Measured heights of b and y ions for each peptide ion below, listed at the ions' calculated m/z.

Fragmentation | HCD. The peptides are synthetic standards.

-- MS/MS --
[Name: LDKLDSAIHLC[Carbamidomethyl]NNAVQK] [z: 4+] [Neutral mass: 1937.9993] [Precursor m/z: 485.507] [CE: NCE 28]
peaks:
147.113 69 = y1, 229.118 16 = b2, 275.171 28 = y2, 293.166 14 = b5^2, 357.213 21 = b3
374.240 81 = y3, 445.277 44 = y4, 460.903 17 = b12^3, 497.272 17 = b9^2, 570.970 28 = y15^3
598.305 41 = b16^3, 598.814 27 = y10^2, 609.312 100 = y16^3, 633.829 35 = b11^2, 634.332 47 = y11^2
672.356 20 = b6, 677.848 20 = y12^2, 690.851 60 = b12^2, 735.362 21 = y13^2, 747.872 67 = b13^2
783.391 50 = b14^2

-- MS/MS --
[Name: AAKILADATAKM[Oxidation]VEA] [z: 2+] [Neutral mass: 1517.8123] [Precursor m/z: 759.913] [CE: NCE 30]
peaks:
143.081 5 = b2, 271.176 36 = b3, 318.166 5 = y3, 384.261 100 = b4, 465.201 9 = y4
497.345 43 = b5, 568.382 31 = b6, 593.296 18 = y5, 601.334 18 = b12^2, 650.868 40 = b13^2
664.333 7 = y6, 683.409 29 = b7, 688.876 22 = y13^2, 715.390 34 = b14^2, 724.395 5 = y14^2
765.381 9 = y7, 836.418 19 = y8, 855.493 10 = b9, 926.531 10 = b10, 951.445 20 = y9
1022.482 39 = y10, 1054.625 18 = b11, 1135.566 46 = y11, 1201.661 6 = b12, 1248.650 14 = y12

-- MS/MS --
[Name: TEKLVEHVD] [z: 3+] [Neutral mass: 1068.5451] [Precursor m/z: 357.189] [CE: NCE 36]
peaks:
134.045 31 = y1, 231.098 22 = b2, 233.113 27 = y2, 370.172 100 = y3, 472.277 24 = b4
499.215 42 = y4, 598.283 28 = y5, 700.388 7 = b6, 711.367 23 = y6

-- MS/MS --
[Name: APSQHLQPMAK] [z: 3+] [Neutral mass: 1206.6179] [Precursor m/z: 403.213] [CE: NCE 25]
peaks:
147.113 22 = y1, 169.097 19 = b2, 218.150 11 = y2, 223.625 4 = y4^2, 412.726 23 = y7^2
446.243 42 = y4, 495.745 8 = b9^2, 520.271 88 = y9^2, 568.798 100 = y10^2, 574.302 12 = y5
687.386 12 = y6, 762.389 6 = b7, 824.445 15 = y7

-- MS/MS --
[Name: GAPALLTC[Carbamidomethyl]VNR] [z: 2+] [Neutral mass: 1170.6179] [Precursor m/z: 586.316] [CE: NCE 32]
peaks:
129.066 4 = b2, 175.119 8 = y1, 226.119 20 = b3, 289.162 7 = y2, 297.156 23 = b4
325.158 1 = y5^2, 381.700 1 = y6^2, 388.230 7 = y3, 410.240 18 = b5, 438.242 1 = y7^2
522.287 55 = y9^2, 523.324 4 = b6, 548.261 27 = y4, 557.805 1 = y10^2, 624.372 1 = b7
649.309 100 = y5, 762.393 99 = y6, 875.477 69 = y7, 946.514 38 = y8, 1043.567 9 = y9